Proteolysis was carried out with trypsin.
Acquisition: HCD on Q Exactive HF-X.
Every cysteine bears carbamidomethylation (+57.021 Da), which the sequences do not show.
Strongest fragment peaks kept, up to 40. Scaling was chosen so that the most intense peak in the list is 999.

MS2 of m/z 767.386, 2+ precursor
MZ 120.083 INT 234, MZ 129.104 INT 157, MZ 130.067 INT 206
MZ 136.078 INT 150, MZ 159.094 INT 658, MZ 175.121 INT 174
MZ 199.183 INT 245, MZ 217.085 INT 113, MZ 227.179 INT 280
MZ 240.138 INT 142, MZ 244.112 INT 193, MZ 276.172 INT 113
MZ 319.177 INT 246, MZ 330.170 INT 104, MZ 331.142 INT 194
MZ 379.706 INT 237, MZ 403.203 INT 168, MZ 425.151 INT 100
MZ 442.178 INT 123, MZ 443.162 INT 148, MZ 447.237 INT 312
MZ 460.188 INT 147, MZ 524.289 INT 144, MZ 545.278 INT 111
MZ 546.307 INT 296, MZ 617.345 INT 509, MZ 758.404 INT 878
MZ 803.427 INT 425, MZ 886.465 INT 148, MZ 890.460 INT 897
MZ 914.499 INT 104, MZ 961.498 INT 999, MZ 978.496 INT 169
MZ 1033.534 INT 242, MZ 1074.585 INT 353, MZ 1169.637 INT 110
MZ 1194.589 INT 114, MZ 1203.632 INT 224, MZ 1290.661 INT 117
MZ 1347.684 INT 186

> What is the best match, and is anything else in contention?
WGSELASWAVQGSR
Confidence in the match: confident
Other contenders: nothing close

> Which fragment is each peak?
m/z 159.094: W immonium
m/z 175.121: y1
m/z 217.085: SE internal
m/z 244.112: b2
m/z 319.177: y3
m/z 330.170: SEL internal
m/z 331.142: b3
m/z 442.178: b4-H2O
m/z 447.237: y4
m/z 460.188: b4
m/z 546.307: y5
m/z 617.345: y6
m/z 803.427: y7
m/z 890.460: y8
m/z 961.498: y9
m/z 1074.585: y10
m/z 1203.632: y11
m/z 1290.661: y12
m/z 1347.684: y13

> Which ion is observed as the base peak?
Assignment for m/z 961.498: y9, i.e. the last 9 residues (ASWAVQGSR), charge 1+.

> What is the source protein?
Uncharacterized protein (CKN69_04180, A0A7Z8G6F3, Carnobacterium divergens), residues 71 to 84.

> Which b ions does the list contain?
b2, b3 and b4.

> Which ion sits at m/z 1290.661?
At m/z 1290.661: y12, corresponding to the last 12 residues (SELASWAVQGSR), charge 1+.